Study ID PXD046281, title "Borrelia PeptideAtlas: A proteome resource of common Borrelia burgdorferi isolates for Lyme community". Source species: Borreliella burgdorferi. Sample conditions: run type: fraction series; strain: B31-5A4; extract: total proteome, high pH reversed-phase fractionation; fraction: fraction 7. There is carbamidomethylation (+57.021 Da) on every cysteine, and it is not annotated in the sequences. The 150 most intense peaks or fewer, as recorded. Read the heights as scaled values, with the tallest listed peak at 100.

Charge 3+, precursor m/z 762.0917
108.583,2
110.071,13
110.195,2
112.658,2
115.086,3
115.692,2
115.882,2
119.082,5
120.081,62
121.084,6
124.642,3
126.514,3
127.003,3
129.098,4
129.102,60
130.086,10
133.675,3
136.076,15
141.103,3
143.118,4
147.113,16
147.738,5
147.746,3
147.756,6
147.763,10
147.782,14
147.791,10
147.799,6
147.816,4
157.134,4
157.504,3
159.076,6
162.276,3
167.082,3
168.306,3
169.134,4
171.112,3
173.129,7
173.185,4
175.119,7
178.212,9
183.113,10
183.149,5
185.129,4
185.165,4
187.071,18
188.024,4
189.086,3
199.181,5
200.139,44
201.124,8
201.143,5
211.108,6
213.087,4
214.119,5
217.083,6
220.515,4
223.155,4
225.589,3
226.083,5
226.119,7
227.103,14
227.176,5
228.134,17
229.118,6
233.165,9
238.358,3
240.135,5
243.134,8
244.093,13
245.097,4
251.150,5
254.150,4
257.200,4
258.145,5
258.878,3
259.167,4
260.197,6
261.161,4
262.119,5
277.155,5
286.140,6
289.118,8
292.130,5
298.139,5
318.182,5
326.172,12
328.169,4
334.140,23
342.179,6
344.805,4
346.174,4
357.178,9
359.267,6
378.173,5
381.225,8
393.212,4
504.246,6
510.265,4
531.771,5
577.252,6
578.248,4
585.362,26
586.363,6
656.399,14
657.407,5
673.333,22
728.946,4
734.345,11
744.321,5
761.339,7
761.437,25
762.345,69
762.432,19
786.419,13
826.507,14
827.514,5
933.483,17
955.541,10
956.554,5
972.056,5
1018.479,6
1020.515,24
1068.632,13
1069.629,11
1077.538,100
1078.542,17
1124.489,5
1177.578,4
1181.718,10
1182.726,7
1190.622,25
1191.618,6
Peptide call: NLNELENFKILEGIAPEVLK at M+1 [0.85]
Modifications: none
Bond coverage: 12 of 19
Order not fixed by the main ion series: N1-L2, E4-N7, F8-K9, G13-I14, P16-E17
What each peak is:
147.113	y1+
260.197	y2+
359.267	y3+
585.362	y5+
656.399	y6+
826.507	y8+
955.541	y9+
1068.632	y10+
1181.718	y11+
728.946	y13++
228.134	b2+
342.179	b3+
129.102	y1-H2O+
130.086	y1-NH3+
211.108	b2-NH3+
200.139	a2+
298.139	int APE
326.172	int PEV
357.178	int LNE
504.246	int LENF
120.081	immonium F
121.084	immonium F iso1
201.143	a2+ iso1
586.363	y5+ iso1
657.407	y6+ iso1
827.514	y8+ iso1
956.554	y9+ iso1
1069.629	y10+ iso1
1182.726	y11+ iso1